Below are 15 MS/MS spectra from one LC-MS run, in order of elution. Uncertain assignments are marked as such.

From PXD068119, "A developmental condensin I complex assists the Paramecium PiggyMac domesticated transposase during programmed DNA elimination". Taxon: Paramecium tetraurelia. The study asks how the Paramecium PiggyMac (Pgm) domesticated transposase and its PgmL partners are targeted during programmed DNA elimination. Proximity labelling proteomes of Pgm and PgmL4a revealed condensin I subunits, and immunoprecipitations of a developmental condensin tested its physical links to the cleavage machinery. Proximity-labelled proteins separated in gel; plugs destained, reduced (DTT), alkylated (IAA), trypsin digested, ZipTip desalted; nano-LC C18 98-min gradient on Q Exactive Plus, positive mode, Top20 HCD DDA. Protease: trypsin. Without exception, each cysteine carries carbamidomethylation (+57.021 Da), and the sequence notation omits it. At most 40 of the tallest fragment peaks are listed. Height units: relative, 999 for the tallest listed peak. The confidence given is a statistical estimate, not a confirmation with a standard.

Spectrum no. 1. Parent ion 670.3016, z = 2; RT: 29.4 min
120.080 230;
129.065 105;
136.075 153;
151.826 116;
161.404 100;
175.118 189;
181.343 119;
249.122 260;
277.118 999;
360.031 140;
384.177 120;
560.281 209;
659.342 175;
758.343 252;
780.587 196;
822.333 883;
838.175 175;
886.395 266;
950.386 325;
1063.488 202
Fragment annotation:
277.118	b2
822.333	y7
950.386	y8
886.395	y8-64
249.122	a2
758.343	y7-64
120.080	imm(F)
1063.488	y9
175.118	y1
Potential peptides:
  FEIQGQDM[+15.9949]AER - 0.90
Modified residues: oxidation on M8
Precursor mass error: +0.9 ppm
Cleavages seen: 4 of 10
Residues whose order the peaks leave open: F1-E2, G5-E10

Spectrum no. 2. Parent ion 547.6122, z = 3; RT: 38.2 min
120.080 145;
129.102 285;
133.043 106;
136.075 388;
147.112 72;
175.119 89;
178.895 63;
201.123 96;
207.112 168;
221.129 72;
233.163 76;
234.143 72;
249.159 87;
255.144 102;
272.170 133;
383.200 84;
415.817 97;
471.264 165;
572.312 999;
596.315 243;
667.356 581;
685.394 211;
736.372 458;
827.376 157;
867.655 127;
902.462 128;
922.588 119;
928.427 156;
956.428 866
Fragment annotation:
572.312	y5
956.428	b7
667.356	b5
136.075	imm(Y)
596.315	b4
685.394	y6
471.264	y4
827.376	b6
928.427	a7
272.170	y2
133.043	imm(C(cam))
255.144	y2-17
175.119	y1
383.200	y3-17
Potential peptides:
  RLYYACELTAQPR - 0.99
Modified residues: only the fixed ones
Precursor mass error: +0.4 ppm
Cleavages seen: 8 of 12
Residues whose order the peaks leave open: R1-Y4, A10-Q11

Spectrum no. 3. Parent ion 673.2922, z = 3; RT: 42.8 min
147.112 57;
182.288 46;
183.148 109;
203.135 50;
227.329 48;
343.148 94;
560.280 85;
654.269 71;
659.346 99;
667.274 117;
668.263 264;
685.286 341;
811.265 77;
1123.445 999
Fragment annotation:
1123.445	y9
685.286	b6
668.263	b6-17
667.274	b6-18
147.112	y1
Potential peptides:
  QNAENQPLPDEEDDEFK - 0.60

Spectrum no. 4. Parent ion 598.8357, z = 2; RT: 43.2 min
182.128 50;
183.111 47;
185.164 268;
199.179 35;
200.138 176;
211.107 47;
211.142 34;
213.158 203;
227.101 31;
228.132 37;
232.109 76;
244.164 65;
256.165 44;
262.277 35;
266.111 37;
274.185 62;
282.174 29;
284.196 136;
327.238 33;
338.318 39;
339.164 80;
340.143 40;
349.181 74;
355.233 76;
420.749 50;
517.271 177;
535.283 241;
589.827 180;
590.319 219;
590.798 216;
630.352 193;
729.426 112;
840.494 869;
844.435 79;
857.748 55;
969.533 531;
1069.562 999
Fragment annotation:
840.494	y7
969.533	y8
590.319	parent-17(2+)
630.352	y5
589.827	parent-18(2+)
517.271	y4
200.138	a2
339.164	b3-18
274.185	y2
420.749	y7(2+)
211.107	b2-17
228.132	b2
211.142	PL internal
227.101	EP internal
Potential peptides:
  QVEPLINEVR - 0.99
Modified residues: none
Precursor mass error: +0.6 ppm
Cleavages seen: 5 of 9
Residues whose order the peaks leave open: Q1-V2, P4-L5, N7-E8, V9-R10

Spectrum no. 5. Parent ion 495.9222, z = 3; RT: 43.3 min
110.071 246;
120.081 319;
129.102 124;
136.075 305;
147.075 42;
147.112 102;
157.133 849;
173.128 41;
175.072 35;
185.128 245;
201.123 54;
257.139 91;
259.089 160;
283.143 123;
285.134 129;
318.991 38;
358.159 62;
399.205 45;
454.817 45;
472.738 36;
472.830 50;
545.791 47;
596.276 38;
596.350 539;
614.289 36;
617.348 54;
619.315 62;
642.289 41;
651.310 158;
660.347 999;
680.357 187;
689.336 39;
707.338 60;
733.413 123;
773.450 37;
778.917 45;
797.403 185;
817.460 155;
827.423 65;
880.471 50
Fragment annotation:
660.347	y5
157.133	a2
596.350	y5-64
120.081	imm(F)
110.071	imm(H)
185.128	b2
797.403	y6
259.089	EE internal
651.310	y10(2+)
285.134	FH internal
257.139	FH-28 internal
358.159	EEV internal
619.315	y10-64(2+)
880.471	y7-64
399.205	y6(2+)
472.738	y7(2+)
Potential peptides:
  ALEEVFHPIM[+15.9949]QR - 0.90
Modified residues: oxidation on M10
Precursor mass error: +0.1 ppm
Cleavages seen: 4 of 11
Residues whose order the peaks leave open: A1-L2, E3-V5, P8-R12

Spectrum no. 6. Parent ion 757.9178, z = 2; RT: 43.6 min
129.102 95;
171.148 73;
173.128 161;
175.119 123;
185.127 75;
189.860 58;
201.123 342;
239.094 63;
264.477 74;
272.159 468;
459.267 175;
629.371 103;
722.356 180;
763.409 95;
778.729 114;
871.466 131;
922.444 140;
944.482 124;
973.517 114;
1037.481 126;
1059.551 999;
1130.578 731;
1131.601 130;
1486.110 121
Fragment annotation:
1059.551	y10
1130.578	y11
272.159	b3
201.123	b2
459.267	y4
173.128	a2
871.466	y8
175.119	y1
629.371	y6
185.127	LA internal
Potential peptides:
  SLALASTNQAVINGR - 0.99
Modified residues: none
Precursor mass error: -0.1 ppm
Cleavages seen: 8 of 14
Residues whose order the peaks leave open: S1-L2, S6-T7, N8-Q9, A10-V11, I12-G14

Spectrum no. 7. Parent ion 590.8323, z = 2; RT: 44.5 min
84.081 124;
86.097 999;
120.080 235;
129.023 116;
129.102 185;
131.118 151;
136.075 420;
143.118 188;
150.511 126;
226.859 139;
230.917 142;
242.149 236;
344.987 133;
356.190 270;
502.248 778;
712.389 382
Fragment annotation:
86.097	imm(L/I)
502.248	y4
712.389	y6
356.190	b3
242.149	b2
129.102	y1-18
84.081	imm(K-17)
Potential peptides:
  LQNLPLPEEK - 0.90
Modified residues: none
Precursor mass error: +0.1 ppm
Cleavages seen: 4 of 9
Residues whose order the peaks leave open: L1-Q2, P5-L6, P7-K10

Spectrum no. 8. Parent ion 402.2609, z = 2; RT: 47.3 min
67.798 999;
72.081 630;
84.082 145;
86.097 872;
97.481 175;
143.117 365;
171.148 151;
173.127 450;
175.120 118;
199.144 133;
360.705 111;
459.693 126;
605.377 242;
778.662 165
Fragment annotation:
86.097	imm(L/I)
72.081	imm(V)
605.377	y5
171.148	a2
199.144	b2
175.120	y1
Potential peptides:
  VVAVFLR - 0.80

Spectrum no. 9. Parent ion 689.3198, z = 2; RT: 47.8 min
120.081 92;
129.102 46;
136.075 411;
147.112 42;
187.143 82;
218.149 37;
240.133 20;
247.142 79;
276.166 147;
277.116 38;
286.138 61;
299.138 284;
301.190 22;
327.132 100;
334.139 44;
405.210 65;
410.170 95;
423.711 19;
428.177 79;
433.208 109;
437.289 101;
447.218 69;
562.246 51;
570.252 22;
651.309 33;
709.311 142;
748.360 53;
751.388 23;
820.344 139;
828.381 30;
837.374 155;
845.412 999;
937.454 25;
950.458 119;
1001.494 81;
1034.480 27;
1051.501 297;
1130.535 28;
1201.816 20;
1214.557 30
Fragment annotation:
136.075	imm(Y)
1051.501	y9
299.138	a2
837.374	y7
709.311	y6
820.344	y7-17
950.458	y8
327.132	b2
410.170	b3-18
120.081	imm(F)
428.177	b3
447.218	y4
562.246	y5
129.102	y1-18
147.112	y1
218.149	y2
651.309	b5-18
1214.557	y10
1034.480	y9-17
Potential peptides:
  YYTIQFDNDAK - 0.99
Modified residues: none
Precursor mass error: +0.1 ppm
Cleavages seen: 9 of 10
Residues whose order the peaks leave open: N8-D9

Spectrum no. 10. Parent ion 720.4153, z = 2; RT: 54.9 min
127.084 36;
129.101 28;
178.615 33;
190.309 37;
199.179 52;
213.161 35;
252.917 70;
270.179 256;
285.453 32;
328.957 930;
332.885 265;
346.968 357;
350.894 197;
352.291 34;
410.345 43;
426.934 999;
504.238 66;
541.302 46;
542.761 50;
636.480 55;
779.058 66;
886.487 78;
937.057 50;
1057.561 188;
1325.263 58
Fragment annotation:
270.179	b3
1057.561	y10
886.487	y8
504.238	y4
129.101	a2
Potential peptides:
  GVLIGNGVLINNEK - 0.90
Modified residues: none
Precursor mass error: +1.2 ppm
Cleavages seen: 4 of 13
Residues whose order the peaks leave open: G1-L3, G5-N6, G7-I10, N11-K14

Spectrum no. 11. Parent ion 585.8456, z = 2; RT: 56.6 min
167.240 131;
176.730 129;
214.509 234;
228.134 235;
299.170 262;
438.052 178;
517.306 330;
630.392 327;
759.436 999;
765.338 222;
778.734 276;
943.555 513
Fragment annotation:
759.436	y7
943.555	y9
517.306	y5
630.392	y6
299.170	b3
228.134	b2
Potential peptides:
  INALELGITAR - 0.99
Modified residues: none
Precursor mass error: -0.1 ppm
Cleavages seen: 5 of 10
Residues whose order the peaks leave open: I1-N2, G7-R11

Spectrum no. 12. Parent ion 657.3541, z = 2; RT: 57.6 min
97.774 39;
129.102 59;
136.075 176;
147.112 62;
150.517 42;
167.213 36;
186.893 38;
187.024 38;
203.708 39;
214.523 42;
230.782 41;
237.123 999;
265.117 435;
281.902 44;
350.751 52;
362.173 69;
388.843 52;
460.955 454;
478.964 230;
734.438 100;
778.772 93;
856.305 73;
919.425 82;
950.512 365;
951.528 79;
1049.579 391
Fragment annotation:
237.123	a2
265.117	b2
1049.579	y9
950.512	y8
136.075	imm(Y)
734.438	y6
147.112	y1
129.102	y1-18
Potential peptides:
  TYVDTPYTILK - 0.90
Modified residues: none
Precursor mass error: +1.7 ppm
Cleavages seen: 4 of 10
Residues whose order the peaks leave open: T1-Y2, D4-T5, P6-L10

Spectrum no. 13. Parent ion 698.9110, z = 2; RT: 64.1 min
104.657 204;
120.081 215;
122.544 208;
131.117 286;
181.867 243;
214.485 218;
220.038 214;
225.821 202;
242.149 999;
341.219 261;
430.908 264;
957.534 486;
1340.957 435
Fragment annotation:
242.149	b2
957.534	y9
341.219	b3
Potential peptides:
  LQVVESGLIPSVR - 0.90
Modified residues: none
Precursor mass error: -0.8 ppm
Cleavages seen: 3 of 12
Residues whose order the peaks leave open: L1-Q2, E5-R13

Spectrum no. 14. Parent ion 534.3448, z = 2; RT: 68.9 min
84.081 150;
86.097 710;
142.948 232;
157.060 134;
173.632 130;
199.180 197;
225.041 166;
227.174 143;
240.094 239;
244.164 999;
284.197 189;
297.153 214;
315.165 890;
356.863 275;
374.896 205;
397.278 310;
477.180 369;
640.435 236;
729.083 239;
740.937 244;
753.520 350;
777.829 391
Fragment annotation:
244.164	y2
315.165	b3
86.097	imm(L/I)
753.520	y7
397.278	LILG internal
640.435	y6
297.153	b3-18
199.180	LI-28 internal
284.197	ILG internal
84.081	imm(K-17)
227.174	LI internal
Potential peptides:
  NSLILGLIPK - 0.45
  NSLIIGLIPK - 0.45

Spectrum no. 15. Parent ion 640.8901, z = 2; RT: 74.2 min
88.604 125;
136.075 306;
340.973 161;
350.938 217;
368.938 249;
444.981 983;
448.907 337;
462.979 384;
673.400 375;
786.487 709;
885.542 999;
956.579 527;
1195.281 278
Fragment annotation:
885.542	y8
786.487	y7
956.579	y9
673.400	y6
Potential peptides:
  NPLAVLSLAVQR - 0.90
Modified residues: none
Precursor mass error: +3.5 ppm
Cleavages seen: 4 of 11
Residues whose order the peaks leave open: N1-L3, S7-R12